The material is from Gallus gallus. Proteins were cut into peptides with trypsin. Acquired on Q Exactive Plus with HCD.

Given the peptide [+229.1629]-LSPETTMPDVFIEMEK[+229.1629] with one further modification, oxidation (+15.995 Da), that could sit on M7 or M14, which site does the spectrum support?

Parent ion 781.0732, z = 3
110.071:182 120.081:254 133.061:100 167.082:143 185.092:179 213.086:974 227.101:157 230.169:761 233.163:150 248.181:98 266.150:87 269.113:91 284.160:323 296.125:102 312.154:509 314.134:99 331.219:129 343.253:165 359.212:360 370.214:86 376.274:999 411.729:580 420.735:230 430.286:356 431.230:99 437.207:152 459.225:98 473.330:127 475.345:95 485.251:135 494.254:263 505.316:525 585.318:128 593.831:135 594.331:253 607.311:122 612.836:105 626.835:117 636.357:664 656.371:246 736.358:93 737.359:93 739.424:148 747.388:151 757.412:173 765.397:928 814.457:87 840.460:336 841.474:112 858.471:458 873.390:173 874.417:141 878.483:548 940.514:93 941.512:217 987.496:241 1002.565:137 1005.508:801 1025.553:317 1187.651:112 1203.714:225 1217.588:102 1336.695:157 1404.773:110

It sits on M7: [+229.1629]-LSPETTM[+15.9949]PDVFIEMEK[+229.1629]. y3 at 636.357, y4 at 765.397 and b7 at 1005.508 can be explained by M7 but not by M14.

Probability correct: 0.99
Fragment ions: {"y1": 376.274, "y2": 505.316, "y3": 636.357, "y4": 765.397, "y5": 878.483, "y6": 1025.553, "y9": 1336.695, "b1": 343.253, "b2": 430.286, "b6": 858.471, "b7": 1005.508, "b9": 1217.588, "y4-H2O": 747.388, "y5-NH3++": 431.230, "b6-H2O": 840.460, "b7-CH4SO": 941.512, "b7-H2O": 987.496, "internal-SP-H2O": 167.082, "internal-SP": 185.092, "internal-PD": 213.086, "internal-PE": 227.101, "internal-SPE-H2O": 296.125, "internal-PDV": 312.154, "internal-SPE": 314.134, "internal-PDVF": 459.225, "imm. F": 120.081, "cleaved tag": 230.169}